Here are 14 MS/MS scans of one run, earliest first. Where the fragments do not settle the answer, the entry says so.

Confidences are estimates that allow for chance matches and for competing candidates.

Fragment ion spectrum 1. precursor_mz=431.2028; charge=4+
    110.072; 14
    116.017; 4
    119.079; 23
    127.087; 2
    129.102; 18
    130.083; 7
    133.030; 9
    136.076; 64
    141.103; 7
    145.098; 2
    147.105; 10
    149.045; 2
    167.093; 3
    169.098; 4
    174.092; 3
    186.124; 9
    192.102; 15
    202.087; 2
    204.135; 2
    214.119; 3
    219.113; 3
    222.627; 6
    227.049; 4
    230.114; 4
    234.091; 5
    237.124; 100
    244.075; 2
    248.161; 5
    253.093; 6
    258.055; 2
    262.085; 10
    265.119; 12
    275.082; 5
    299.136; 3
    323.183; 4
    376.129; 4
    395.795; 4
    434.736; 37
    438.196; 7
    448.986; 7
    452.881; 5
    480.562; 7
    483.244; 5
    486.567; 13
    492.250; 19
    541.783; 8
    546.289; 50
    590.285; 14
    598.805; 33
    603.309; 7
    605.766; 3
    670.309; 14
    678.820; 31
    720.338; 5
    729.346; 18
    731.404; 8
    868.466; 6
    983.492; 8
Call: TYTC(cam)NVDHK(cam)PSNTK
Conf.: 70%
Precursor neutral mass: 1720.782 Da
Fragment ions:
110.072	immonium H
129.102	y1-H2O
136.076	immonium Y
186.124	int NV-CO
214.119	int NV
234.091	int TC(cam)-CO
237.124	a2
244.075	int TC(cam)-H2O
248.161	y2
253.093	int DH
262.085	int TC(cam)
265.119	b2
275.082	int C(cam)N
299.136	int PSN
323.183	int HK(cam)
376.129	int TC(cam)N
434.736	y7^2
452.881	y11^3
483.244	y8-H2O^2
486.567	y12^3
492.250	y8^2
541.783	y9^2
546.289	y5
598.805	y10^2
670.309	y11-NH3^2
678.820	y11^2
720.338	y12-H2O^2
729.346	y12^2
731.404	y6
868.466	y7
983.492	y8

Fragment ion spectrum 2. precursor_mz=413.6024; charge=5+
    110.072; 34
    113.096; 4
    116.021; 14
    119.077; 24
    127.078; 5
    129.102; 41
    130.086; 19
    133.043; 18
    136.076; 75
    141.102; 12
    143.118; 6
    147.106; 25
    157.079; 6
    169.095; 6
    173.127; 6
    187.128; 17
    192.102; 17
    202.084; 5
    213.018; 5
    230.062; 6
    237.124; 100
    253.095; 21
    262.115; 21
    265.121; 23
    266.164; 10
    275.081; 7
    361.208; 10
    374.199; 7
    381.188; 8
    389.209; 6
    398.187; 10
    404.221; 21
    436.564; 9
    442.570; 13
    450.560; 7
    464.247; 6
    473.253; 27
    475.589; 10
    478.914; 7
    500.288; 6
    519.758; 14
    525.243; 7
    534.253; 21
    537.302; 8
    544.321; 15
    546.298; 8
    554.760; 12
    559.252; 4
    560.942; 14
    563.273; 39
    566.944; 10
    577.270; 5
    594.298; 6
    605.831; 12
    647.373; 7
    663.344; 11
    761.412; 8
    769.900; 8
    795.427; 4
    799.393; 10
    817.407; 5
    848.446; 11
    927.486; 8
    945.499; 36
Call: TYTC(cam)NVDHKPSNTK(cam)VDK
Conf.: 70%
Precursor neutral mass: 2062.976 Da
Fragment ions:
110.072	immonium H
129.102	y1-H2O
130.086	y1-NH3
133.043	immonium C(cam)
136.076	immonium Y
202.084	int SN
237.124	a2
253.095	int DH
265.121	b2
275.081	int C(cam)N
361.208	y3
381.188	int DHK
404.221	y10^3
442.570	y11^3
464.247	y8-H2O^2
473.253	y8^2
475.589	y12^3
537.302	y9^2
566.944	y14^3
605.831	y10^2
647.373	y5
663.344	y11^2
761.412	y6
769.900	y13^2
848.446	y7
927.486	y8-H2O
945.499	y8

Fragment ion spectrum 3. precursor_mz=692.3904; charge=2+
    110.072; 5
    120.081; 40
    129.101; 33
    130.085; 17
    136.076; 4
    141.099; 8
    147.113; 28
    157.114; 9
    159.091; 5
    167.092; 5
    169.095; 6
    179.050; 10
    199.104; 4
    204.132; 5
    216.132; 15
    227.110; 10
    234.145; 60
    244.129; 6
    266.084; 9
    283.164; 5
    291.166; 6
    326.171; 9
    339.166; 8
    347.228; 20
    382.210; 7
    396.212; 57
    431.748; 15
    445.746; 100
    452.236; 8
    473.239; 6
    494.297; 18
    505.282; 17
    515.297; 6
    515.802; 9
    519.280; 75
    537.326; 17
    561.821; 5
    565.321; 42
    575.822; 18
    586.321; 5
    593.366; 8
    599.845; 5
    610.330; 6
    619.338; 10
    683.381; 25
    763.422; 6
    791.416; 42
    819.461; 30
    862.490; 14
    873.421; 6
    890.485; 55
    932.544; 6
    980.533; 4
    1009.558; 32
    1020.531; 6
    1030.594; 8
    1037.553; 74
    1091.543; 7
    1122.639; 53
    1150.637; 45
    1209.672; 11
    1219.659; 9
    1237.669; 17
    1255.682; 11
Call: RTH(cam)LPEVFLSK
Conf.: 60%
Competing matches: (cam)-RTHLPEVFLSK 10%
These differ only in where the modification sits.
Precursor neutral mass: 1382.766 Da
Fragment ions, taking the likeliest candidate:
110.072	immonium H
120.081	immonium F
129.101	y1-H2O
130.085	y1-NH3
147.113	y1
216.132	y2-H2O
234.145	y2
326.171	int PEV
347.228	y3
396.212	b6^2
445.746	b7^2
452.236	b3
473.239	int PEVF
494.297	y4
519.280	b8^2
537.326	a4
565.321	b4
575.822	b9^2
586.321	int PEVFL
593.366	y5
610.330	b10-H2O^2
619.338	b10^2
683.381	parent-H2O^2
763.422	a6
791.416	b6
819.461	y7
862.490	a7
890.485	b7
932.544	y8
1009.558	a8
1020.531	b8-NH3
1037.553	b8
1122.639	a9
1150.637	b9
1209.672	y10-H2O
1219.659	b10-H2O
1237.669	b10

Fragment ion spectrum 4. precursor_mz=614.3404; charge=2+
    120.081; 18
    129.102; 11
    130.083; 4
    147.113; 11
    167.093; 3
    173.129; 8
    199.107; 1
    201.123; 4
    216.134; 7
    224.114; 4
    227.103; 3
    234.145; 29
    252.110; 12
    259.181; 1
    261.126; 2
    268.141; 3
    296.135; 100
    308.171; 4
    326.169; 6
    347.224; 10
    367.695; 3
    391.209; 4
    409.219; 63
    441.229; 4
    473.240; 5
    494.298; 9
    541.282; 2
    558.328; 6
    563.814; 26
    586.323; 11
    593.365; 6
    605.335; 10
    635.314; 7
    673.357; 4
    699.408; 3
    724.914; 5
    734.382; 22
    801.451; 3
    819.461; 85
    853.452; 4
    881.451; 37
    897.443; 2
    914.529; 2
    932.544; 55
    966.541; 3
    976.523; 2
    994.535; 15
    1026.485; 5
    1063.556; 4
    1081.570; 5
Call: TH(cam)LPEVFLSK
Conf.: 75%
Precursor neutral mass: 1226.666 Da
Fragment ions:
120.081	immonium F
129.102	y1-H2O
147.113	y1
173.129	int LS-CO
199.107	int PE-CO
201.123	int LS
216.134	y2-H2O
227.103	int PE
234.145	y2
268.141	a2
296.135	b2
308.171	int H(cam)L
326.169	int PEV
367.695	b6^2
391.209	b3-H2O
409.219	b3
441.229	b7^2
473.240	int PEVF
494.298	y4
541.282	b9^2
563.814	y9^2
586.323	int PEVFL
593.365	y5
605.335	parent-H2O^2
635.314	b5
673.357	int PEVFLS
734.382	b6
801.451	y7-H2O
819.461	y7
853.452	a7
881.451	b7
914.529	y8-H2O
932.544	y8
966.541	a8
976.523	b8-H2O
994.535	b8
1063.556	b9-H2O
1081.570	b9

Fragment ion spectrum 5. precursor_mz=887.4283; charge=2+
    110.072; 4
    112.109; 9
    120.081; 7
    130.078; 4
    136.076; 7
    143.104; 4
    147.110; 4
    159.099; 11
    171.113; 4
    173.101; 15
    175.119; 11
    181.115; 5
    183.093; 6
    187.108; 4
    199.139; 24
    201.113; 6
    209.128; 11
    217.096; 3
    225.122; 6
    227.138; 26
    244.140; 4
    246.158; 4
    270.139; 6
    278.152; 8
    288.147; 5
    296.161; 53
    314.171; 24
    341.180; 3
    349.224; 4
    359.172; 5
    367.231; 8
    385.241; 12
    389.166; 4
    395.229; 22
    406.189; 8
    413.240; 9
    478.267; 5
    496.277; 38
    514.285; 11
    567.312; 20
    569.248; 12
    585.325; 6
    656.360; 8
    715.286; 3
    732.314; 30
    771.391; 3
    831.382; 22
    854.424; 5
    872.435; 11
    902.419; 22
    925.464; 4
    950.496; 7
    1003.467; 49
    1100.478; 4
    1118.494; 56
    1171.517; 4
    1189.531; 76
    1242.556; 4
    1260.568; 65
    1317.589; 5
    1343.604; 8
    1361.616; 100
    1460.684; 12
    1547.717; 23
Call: (+26)-LSSVTAADTAVYYC(cam)AR
Conf.: 85%
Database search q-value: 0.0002
Precursor neutral mass: 1772.842 Da
Fragment ions:
136.076	immonium Y
171.113	int AV
175.119	y1
187.108	int SV
209.128	b2-H2O
227.138	b2
246.158	y2
296.161	b3-H2O
314.171	b3
385.241	a4
395.229	b4-H2O
406.189	y3
413.240	b4
496.277	b5-H2O
514.285	b5
567.312	b6-H2O
569.248	y4
585.325	b6
656.360	b7
715.286	y5-NH3
732.314	y5
771.391	b8
831.382	y6
854.424	b9-H2O
872.435	b9
902.419	y7
925.464	b10-H2O
1003.467	y8
1100.478	y9-H2O
1118.494	y9
1171.517	y10-H2O
1189.531	y10
1242.556	y11-H2O
1260.568	y11
1343.604	y12-H2O
1361.616	y12
1460.684	y13
1547.717	y14

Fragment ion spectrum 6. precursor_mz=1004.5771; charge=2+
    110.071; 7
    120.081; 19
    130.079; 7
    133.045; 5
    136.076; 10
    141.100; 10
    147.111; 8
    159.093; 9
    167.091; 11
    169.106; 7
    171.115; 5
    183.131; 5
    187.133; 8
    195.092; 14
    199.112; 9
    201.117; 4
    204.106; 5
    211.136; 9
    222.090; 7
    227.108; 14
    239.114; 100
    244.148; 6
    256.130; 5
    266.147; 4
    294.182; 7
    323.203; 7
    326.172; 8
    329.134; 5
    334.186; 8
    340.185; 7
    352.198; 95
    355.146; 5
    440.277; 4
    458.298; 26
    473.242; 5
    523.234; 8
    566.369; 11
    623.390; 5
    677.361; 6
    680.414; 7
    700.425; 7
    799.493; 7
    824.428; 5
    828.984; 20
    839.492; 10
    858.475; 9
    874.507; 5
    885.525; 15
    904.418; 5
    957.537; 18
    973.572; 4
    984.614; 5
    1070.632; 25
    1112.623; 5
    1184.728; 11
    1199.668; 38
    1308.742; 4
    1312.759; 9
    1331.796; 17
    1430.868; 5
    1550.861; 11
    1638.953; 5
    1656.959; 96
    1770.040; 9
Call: THLPEVFLSK(cam)VLEPTLK
Conf.: 90%
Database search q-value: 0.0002
Precursor neutral mass: 2007.140 Da
Fragment ions:
110.071	immonium H
120.081	immonium F
147.111	y1
239.114	b2
326.172	int PEV
334.186	b3-H2O
340.185	int LPE
352.198	b3
458.298	y4
473.242	int PEVF
677.361	b6
700.425	y6
799.493	y7
824.428	b7
828.984	y14^2
885.525	y15^2
984.614	y8
1184.728	y10
1308.742	b11
1331.796	y11
1430.868	y12
1550.861	b13
1638.953	y14-H2O
1656.959	y14
1770.040	y15

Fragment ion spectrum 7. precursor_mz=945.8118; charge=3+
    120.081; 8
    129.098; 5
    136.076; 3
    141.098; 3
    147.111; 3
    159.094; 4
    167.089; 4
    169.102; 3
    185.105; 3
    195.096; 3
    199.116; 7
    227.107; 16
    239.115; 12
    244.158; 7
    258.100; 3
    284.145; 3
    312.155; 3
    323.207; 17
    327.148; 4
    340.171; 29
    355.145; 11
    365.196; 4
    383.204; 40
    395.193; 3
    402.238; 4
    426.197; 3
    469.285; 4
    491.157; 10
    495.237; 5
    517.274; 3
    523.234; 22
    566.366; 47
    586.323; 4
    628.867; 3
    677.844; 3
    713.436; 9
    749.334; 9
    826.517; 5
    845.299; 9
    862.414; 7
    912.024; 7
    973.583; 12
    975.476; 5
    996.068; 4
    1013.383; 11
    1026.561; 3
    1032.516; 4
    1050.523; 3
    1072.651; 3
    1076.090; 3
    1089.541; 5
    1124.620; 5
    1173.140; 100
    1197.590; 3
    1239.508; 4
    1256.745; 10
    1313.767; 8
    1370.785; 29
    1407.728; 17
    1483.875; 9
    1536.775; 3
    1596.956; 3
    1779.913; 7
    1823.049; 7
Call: THTC(triox)PPC(cam)PAPELLGGPSVFLFPPKPK
Conf.: 85%
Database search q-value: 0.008
Precursor neutral mass: 2834.414 Da
Fragment ions:
120.081	immonium F
147.111	y1
239.115	b2
323.207	int PPK
355.145	int PPC(cam)
395.193	int PAPE
491.157	b4
523.234	int PPC(cam)PA
566.366	y5
628.867	y11^2
713.436	y6
826.517	y7
845.299	b7
912.024	y17^2
973.583	y8
996.068	y19^2
1013.383	b9
1072.651	y9
1076.090	y20^2
1124.620	y21^2
1173.140	y22^2
1256.745	y11
1313.767	y12
1370.785	y13
1483.875	y14
1596.956	y15
1823.049	y17

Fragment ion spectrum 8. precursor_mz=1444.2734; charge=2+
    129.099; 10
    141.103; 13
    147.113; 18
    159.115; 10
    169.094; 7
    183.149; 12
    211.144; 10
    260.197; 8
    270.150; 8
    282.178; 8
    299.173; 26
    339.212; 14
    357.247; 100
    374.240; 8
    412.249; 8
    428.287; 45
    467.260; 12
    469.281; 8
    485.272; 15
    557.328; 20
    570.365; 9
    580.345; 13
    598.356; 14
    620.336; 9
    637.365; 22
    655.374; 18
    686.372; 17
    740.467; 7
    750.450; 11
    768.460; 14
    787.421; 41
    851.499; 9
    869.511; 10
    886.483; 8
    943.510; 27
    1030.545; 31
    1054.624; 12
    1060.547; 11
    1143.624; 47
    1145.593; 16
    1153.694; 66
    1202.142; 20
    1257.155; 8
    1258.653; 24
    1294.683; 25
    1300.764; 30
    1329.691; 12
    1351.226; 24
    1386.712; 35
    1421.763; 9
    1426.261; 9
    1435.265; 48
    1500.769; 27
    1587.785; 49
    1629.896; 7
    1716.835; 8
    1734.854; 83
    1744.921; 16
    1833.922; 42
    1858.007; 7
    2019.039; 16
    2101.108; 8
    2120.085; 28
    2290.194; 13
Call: SVLGQLGITK(cam)VFSNGADLSGVTEEAPLK
Conf.: 90%
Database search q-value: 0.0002
Precursor neutral mass: 2886.532 Da
Fragment ions:
147.113	y1
159.115	a2
169.094	b2-H2O
183.149	int PL-CO
211.144	int PL
260.197	y2
282.178	b3-H2O
299.173	int LGQ
357.247	y3
428.287	y4
467.260	b5-H2O
485.272	b5
557.328	y5
570.365	a6
580.345	b6-H2O
598.356	b6
637.365	b7-H2O
655.374	b7
686.372	y6
740.467	a8
750.450	b8-H2O
768.460	b8
787.421	y7
851.499	b9-H2O
869.511	b9
886.483	y8
943.510	y9
1030.545	y10
1054.624	b10
1060.547	y20^2
1143.624	y11
1145.593	y22^2
1153.694	b11
1202.142	y23^2
1257.155	b25-H2O^2
1258.653	y12
1294.683	y25^2
1300.764	b12
1329.691	y13
1351.226	y26^2
1386.712	y14
1435.265	parent-H2O^2
1587.785	y16
1629.896	b16
1716.835	y17-H2O
1734.854	y17
1744.921	b17
1833.922	y18
1858.007	b18
2019.039	y19
2120.085	y20
2290.194	y22

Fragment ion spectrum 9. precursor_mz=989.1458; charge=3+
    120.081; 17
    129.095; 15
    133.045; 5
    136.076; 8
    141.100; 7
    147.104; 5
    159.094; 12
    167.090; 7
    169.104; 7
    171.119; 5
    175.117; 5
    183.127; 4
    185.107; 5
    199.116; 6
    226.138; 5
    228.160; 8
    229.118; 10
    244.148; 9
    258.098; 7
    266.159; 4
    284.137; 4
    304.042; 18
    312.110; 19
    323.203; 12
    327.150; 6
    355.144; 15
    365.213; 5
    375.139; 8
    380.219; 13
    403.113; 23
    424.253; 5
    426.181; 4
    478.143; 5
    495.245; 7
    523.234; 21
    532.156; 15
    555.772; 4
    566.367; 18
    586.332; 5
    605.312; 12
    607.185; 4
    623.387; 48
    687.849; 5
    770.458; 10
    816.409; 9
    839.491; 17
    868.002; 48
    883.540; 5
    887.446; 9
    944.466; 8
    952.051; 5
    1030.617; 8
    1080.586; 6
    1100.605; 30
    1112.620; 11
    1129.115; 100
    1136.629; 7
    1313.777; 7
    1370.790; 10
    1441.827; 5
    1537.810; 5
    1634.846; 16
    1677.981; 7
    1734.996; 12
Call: C(cam)C(cam)VEC(cam)PPC(cam)PAPPVAGPSVFLFPPK(cam)PK
Conf.: 35%
Precursor neutral mass: 2964.416 Da
Fragment ions:
120.081	immonium F
133.045	a1
355.144	int C(cam)PP
426.181	int PC(cam)PA
523.234	int PPC(cam)PA
623.387	y5
770.458	y6
868.002	y16^2
883.540	y7
952.051	y18^2
1030.617	y8
1080.586	y20^2
1129.115	y21^2
1313.777	y11
1370.790	y12
1441.827	y13
1734.996	y16

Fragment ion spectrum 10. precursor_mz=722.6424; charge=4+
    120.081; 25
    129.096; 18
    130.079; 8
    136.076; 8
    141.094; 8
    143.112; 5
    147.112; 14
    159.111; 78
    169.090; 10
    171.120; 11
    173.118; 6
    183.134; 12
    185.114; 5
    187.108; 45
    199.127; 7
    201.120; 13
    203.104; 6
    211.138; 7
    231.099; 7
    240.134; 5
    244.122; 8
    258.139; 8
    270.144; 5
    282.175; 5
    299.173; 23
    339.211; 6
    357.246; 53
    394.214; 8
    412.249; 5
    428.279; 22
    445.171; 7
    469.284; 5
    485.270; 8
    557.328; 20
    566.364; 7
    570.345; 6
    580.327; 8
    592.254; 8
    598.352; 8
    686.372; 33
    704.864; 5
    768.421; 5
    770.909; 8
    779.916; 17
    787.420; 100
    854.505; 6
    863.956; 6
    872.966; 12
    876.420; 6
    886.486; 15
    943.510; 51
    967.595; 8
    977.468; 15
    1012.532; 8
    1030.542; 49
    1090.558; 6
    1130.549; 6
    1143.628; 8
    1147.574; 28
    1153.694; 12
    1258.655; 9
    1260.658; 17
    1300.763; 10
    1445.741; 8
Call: SVLGQLGITK(cam)VFSNGADLSGVTEEAPLK
Conf.: 70%
Precursor neutral mass: 2886.540 Da
Fragment ions:
120.081	immonium F
147.112	y1
159.111	a2
187.108	b2
203.104	int TE-CO
231.099	int TE
299.173	int LGQ
357.246	y3
394.214	y7^2
485.270	b5
557.328	y5
598.352	b6
686.372	y6
787.420	y7
863.956	b17-H2O^2
872.966	b17^2
886.486	y8
943.510	y9
1012.532	y10-H2O
1030.542	y10
1143.628	y11
1153.694	b11
1258.655	y12
1300.763	b12

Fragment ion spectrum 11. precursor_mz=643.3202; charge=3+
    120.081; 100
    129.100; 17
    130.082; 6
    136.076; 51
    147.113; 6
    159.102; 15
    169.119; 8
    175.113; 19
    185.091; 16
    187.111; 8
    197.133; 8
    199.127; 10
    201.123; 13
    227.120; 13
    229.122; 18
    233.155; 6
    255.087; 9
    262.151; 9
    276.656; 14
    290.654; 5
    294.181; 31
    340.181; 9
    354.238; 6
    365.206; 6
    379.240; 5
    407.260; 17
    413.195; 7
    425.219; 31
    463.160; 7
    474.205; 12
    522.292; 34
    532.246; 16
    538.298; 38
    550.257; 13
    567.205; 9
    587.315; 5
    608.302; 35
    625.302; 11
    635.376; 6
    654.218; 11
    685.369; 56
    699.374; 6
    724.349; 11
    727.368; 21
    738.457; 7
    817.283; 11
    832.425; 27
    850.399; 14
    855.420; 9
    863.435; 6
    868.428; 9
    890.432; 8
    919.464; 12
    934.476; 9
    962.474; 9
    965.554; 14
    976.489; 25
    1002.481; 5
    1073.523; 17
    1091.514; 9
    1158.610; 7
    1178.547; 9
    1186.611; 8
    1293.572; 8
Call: (+26)-TTPPVLDSDGSFFLYSR
Conf.: 70%
Precursor neutral mass: 1926.939 Da
Fragment ions:
120.081	immonium F
136.076	immonium Y
201.123	a2
262.151	y2
294.181	int PPV
425.219	y3
522.292	b5
538.298	y4
635.376	b6
685.369	y5
919.464	y7
976.489	y8
1091.514	y9
1178.547	y10
1293.572	y11

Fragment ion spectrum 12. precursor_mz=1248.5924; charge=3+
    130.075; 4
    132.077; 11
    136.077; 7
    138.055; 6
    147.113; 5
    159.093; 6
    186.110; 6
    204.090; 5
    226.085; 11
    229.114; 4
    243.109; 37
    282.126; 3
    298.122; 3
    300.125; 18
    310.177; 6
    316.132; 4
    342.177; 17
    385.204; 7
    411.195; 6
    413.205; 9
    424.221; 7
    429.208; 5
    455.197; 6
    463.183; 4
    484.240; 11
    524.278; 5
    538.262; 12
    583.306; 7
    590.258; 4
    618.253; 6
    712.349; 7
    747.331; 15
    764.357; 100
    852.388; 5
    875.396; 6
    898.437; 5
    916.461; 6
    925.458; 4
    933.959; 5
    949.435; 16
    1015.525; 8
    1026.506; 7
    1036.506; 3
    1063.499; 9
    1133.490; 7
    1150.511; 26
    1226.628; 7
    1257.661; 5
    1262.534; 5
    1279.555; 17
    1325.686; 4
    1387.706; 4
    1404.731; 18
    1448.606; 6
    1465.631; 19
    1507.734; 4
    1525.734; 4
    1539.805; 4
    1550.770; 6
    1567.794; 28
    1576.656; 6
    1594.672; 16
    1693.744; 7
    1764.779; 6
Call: NQVSLTC(cam)LVK(cam)GFYPSDIAVEWESNGQPENNYK
Conf.: 75%
Precursor neutral mass: 3742.755 Da
Fragment ions:
136.077	immonium Y
147.113	y1
159.093	immonium W
226.085	b2-NH3
243.109	b2
310.177	y2
316.132	int EW
342.177	b3
411.195	b4-H2O
413.205	int PSDI
424.221	y3
429.208	b4
463.183	int YPSD
484.240	int PSDIA
524.278	b5-H2O
538.262	y4
583.306	int PSDIAV
618.253	int PENNY
747.331	y6-NH3
764.357	y6
875.396	y7-NH3
898.437	b8-H2O
916.461	b8
933.959	b16^2
949.435	y8
1015.525	b9
1133.490	y10-NH3
1150.511	y10
1257.661	b11
1262.534	y11-NH3
1279.555	y11
1387.706	b12-NH3
1404.731	b12
1448.606	y12-NH3
1465.631	y12
1539.805	a13
1550.770	b13-NH3
1567.794	b13
1576.656	y13-H2O
1594.672	y13
1693.744	y14
1764.779	y15

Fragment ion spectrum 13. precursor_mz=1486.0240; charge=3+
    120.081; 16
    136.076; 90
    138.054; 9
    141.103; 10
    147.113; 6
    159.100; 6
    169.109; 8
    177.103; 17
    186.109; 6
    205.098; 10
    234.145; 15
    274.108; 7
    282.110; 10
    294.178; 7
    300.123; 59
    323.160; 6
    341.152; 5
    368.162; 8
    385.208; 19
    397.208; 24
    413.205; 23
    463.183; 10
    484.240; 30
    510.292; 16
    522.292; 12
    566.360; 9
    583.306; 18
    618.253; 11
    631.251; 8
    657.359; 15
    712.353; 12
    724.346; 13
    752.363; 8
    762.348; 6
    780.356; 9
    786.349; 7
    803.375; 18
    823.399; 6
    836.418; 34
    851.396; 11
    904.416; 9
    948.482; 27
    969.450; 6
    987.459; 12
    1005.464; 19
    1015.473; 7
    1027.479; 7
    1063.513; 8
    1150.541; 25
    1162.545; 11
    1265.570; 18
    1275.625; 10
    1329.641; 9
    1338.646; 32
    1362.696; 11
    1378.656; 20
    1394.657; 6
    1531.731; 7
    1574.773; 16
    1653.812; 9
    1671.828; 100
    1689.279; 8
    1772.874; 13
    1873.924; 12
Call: GFYPSDIAVEWESNGQPENNYK(cam)TTPPVLDSDGSFFLYSK
Conf.: 55%
Competing matches: GFYPSDIAVEWESNGQPE(cam)NNYKTTPPVLDSDGSFFLYSK 15%
These differ only in where the modification sits.
Precursor neutral mass: 4455.050 Da
Fragment ions, taking the likeliest candidate:
120.081	immonium F
136.076	immonium Y
147.113	y1
177.103	a2
205.098	b2
234.145	y2
368.162	b3
397.208	y3
413.205	int PSDI
463.183	int YPSD
484.240	int PSDIA
510.292	y4
522.292	int PPVLD
583.306	int PSDIAV
618.253	int PENNY
657.359	y5
752.363	a7
762.348	b7-H2O
780.356	b7
823.399	a8
836.418	y15^2
851.396	b8
948.482	y8
1063.513	y9
1150.541	y10
1329.641	y23-H2O^2
1338.646	y23^2
1378.656	y12
1531.731	y27^2
1574.773	y14
1653.812	y15-H2O
1671.828	y15
1689.279	y29^2
1772.874	y16
1873.924	y17

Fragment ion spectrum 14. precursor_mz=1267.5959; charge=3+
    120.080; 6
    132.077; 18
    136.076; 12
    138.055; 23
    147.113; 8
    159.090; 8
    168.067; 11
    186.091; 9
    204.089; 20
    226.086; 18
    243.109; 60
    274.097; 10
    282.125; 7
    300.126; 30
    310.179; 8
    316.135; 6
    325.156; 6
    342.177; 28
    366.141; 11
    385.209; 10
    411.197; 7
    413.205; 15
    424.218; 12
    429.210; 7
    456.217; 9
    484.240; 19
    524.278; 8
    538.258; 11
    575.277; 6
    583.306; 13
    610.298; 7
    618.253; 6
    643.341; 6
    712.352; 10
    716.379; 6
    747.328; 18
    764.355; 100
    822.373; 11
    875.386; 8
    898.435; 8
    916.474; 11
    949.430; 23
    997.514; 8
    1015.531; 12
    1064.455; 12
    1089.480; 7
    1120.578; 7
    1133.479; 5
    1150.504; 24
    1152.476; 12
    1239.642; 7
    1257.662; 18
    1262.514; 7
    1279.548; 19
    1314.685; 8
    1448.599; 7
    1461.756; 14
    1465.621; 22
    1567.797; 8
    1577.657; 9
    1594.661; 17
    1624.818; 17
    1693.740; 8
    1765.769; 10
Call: NQVSLTC(cam)LVK(glut)GFYPSDIAVEWESNGQPENNYK
Conf.: 90%
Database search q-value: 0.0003
Precursor neutral mass: 3799.766 Da
Fragment ions:
120.080	immonium F
136.076	immonium Y
147.113	y1
159.090	immonium W
226.086	b2-NH3
243.109	b2
310.179	y2
325.156	b3-NH3
342.177	b3
411.197	b4-H2O
413.205	int PSDI
424.218	y3
429.210	b4
484.240	int PSDIA
524.278	b5-H2O
538.258	y4
583.306	int PSDIAV
618.253	int PENNY
643.341	b6
747.328	y6-NH3
764.355	y6
875.386	y7-NH3
898.435	b8-H2O
949.430	y8
997.514	b9-H2O
1015.531	b9
1133.479	y10-NH3
1150.504	y10
1239.642	b10-H2O
1257.662	b10
1262.514	y11-NH3
1279.548	y11
1314.685	b11
1448.599	y12-NH3
1461.756	b12
1465.621	y12
1577.657	y13-NH3
1594.661	y13
1624.818	b13
1693.740	y14

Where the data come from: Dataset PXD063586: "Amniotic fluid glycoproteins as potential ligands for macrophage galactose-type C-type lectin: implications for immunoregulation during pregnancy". Derived from Homo sapiens. Experimental condition: material: amniotic fluid. Protein cleavage by trypsin. Source instrument: Orbitrap Exploris 480.